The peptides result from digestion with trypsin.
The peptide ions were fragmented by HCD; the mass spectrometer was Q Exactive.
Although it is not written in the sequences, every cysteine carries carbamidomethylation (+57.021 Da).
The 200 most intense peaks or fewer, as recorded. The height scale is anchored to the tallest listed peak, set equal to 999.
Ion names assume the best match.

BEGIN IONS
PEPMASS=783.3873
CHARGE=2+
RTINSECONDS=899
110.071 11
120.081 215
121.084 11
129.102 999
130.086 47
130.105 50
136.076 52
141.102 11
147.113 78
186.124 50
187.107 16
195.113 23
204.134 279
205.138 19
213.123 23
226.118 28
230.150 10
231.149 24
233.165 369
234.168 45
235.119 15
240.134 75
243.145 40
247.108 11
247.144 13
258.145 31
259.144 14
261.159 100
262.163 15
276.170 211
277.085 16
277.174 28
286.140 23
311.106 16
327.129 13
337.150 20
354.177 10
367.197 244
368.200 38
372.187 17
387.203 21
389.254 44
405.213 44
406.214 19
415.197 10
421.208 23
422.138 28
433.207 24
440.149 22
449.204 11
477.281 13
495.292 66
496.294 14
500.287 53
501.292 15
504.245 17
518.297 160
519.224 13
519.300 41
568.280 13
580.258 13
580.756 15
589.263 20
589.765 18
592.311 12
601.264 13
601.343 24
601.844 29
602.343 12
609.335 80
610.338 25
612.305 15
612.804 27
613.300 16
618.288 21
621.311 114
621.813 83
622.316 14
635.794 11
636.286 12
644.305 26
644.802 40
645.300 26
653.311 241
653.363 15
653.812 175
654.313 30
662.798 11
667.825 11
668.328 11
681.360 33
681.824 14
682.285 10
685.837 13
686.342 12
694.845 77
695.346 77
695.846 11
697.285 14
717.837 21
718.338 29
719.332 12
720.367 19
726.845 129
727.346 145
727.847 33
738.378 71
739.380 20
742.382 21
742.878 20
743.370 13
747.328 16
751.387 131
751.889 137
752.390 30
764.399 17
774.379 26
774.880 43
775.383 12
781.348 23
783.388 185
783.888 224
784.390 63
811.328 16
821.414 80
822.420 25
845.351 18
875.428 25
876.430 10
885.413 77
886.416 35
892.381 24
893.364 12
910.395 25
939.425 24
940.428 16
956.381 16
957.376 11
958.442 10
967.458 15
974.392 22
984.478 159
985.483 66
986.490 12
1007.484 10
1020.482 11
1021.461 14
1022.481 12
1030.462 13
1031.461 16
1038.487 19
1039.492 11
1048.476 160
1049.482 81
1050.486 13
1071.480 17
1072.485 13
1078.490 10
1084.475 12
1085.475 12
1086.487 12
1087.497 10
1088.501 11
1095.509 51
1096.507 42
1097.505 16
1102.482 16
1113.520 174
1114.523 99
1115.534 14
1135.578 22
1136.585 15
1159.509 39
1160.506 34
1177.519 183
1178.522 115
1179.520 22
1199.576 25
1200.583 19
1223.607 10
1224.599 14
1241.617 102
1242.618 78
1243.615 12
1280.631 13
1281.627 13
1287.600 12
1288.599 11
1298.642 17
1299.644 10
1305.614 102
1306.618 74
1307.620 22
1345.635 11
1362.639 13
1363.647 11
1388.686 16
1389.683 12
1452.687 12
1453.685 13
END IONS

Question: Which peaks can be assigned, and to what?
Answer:
147.113: y1 +K
204.134: y2 +G
367.197: y3 +Y
495.292: y4 +K
609.335: y5 +N
738.378: y6 +E
885.413: y7 +M(ox)
1048.476: y8 +Y
1177.519: y9 +E
589.263: y9++
1305.614: y10 +K
653.311: y10++
1452.687: y11 +F
726.845: y11++
261.159: b2 +IF
389.254: b3 +K
518.297: b4 +E
681.360: b5 +Y
1071.480: b8 +M(ox)EN
1199.576: b9 +K
1362.639: b10 +Y
681.824: b10++
129.102: y1-H2O
130.086: y1-NH3
186.124: y2-H2O
187.107: y2-NH3
477.281: y4-H2O
592.311: y5-NH3
720.367: y6-H2O
821.414: y7-CH4SO
984.478: y8-CH4SO
1030.462: y8-H2O
1113.520: y9-CH4SO
1159.509: y9-H2O
580.258: y9-H2O++
1241.617: y10-CH4SO
1287.600: y10-H2O
621.311: y10-CH4SO++
644.305: y10-H2O++
644.802: y10-NH3++
1388.686: y11-CH4SO
694.845: y11-CH4SO++
717.837: y11-H2O++
718.338: y11-NH3++
500.287: b4-H2O
764.399: b6-CH4SO
939.425: b7-H2O
1007.484: b8-CH4SO
1135.578: b9-CH4SO
1298.642: b10-CH4SO
233.165: a2
653.363: a5
751.387: precursor-CH4SO++
774.379: precursor-H2O++
774.880: precursor-NH3++
783.388: precursor++
230.150: int. KE-CO
240.134: int. KE-H2O
243.145: int. NK
258.145: int. KE
276.170: int. FK
277.085: int. M(ox)E
311.106: int. YM(ox)
354.177: int. ENK-H2O
372.187: int. ENK
387.203: int. FKE-H2O
405.213: int. FKE
421.208: int. KEY
422.138: int. EYM(ox)-H2O
440.149: int. EYM(ox)
519.224: int. M(ox)ENK
568.280: int. FKEY
120.081: F immonium
136.076: Y immonium
121.084: F immonium isotope
130.105: y1-H2O isotope
205.138: y2 isotope
234.168: a2 isotope
262.163: b2 isotope
277.174: int. FK isotope
368.200: y3 isotope
406.214: int. FKE isotope
496.294: y4 isotope
501.292: b4-H2O isotope
519.300: b4 isotope
580.756: y9-H2O++ isotope
589.765: y9++ isotope
610.338: y5 isotope
621.813: y10-CH4SO++ isotope
622.316: y10-CH4SO++ 2nd isotope
645.300: y10-NH3++ isotope
653.812: y10++ isotope
654.313: y10++ 2nd isotope
695.346: y11-CH4SO++ isotope
695.846: y11-CH4SO++ 2nd isotope
727.346: y11++ isotope
727.847: y11++ 2nd isotope
739.380: y6 isotope
751.889: precursor-CH4SO++ isotope
752.390: precursor-CH4SO++ 2nd isotope
775.383: precursor-NH3++ isotope
783.888: precursor++ isotope
784.390: precursor++ 2nd isotope
822.420: y7-CH4SO isotope
886.416: y7 isotope
940.428: b7-H2O isotope
985.483: y8-CH4SO isotope
986.490: y8-CH4SO 2nd isotope
1031.461: y8-H2O isotope
1049.482: y8 isotope
1050.486: y8 2nd isotope
1072.485: b8 isotope
1114.523: y9-CH4SO isotope
1115.534: y9-CH4SO 2nd isotope
1136.585: b9-CH4SO isotope
1160.506: y9-H2O isotope
1178.522: y9 isotope
1179.520: y9 2nd isotope
1200.583: b9 isotope
1242.618: y10-CH4SO isotope
1243.615: y10-CH4SO 2nd isotope
1288.599: y10-H2O isotope
1299.644: b10-CH4SO isotope
1306.618: y10 isotope
1307.620: y10 2nd isotope
1363.647: b10 isotope
1389.683: y11-CH4SO isotope
1453.685: y11 isotope

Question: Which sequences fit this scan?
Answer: IFKEYM(ox)ENKYGK, 99%

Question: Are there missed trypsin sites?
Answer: Cleavage did not occur after K3 and K9; the total is 2.

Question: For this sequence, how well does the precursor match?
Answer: Error +0.3 ppm vs. calculated m/z 783.3871.